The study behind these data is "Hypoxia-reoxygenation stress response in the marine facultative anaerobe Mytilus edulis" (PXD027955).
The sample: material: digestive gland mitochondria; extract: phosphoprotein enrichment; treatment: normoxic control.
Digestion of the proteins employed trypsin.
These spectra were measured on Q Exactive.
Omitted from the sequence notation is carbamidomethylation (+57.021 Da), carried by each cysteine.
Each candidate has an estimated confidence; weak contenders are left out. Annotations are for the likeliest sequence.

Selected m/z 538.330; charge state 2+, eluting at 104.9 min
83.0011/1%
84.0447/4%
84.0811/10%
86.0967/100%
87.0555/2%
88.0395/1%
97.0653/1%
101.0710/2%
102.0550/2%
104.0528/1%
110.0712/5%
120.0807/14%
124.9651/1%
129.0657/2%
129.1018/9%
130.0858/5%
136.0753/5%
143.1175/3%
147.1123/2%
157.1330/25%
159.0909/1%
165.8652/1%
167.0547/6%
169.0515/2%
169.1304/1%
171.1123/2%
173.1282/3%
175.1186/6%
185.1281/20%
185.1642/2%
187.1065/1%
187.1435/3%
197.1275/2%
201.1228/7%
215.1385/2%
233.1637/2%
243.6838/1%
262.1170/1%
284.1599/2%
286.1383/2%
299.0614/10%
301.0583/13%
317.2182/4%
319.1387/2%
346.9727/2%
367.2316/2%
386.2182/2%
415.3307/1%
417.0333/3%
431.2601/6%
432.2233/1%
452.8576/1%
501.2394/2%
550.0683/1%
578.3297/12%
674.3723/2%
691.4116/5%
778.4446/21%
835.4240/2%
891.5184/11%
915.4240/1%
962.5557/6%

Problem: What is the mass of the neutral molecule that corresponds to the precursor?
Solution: Computed: 1074.645 Da. Method: (m/z − 1.00728) × 2.

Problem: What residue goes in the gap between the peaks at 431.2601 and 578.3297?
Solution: Between the peaks lies a gap of 147.0696, matching phenylalanine (F), for which the residue mass is 147.0684.

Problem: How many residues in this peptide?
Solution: Residues: 10.

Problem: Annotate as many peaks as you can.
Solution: 84.0811 = Imm-K-NH3 | 86.0967 = Imm-L/I | 87.0555 = Imm-N | 120.0807 = Imm-F | 129.1018 = y1-H2O | 130.0858 = y1-NH3 | 143.1175 = internal GI-CO | 147.1123 = y1 | 157.1330 = a2 | 171.1123 = internal GI | 173.1282 = internal LS-CO | 185.1281 = b2 | 201.1228 = internal LS | 262.1170 = internal FN | 317.2182 = y3 | 319.1387 = internal FNG | 367.2316 = b4-H2O | 431.2601 = y4 | 432.2233 = internal IFNG | 578.3297 = y5 | 691.4116 = y6 | 778.4446 = y7 | 962.5557 = y9

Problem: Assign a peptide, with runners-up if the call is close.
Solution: LALSIFNGIK 99%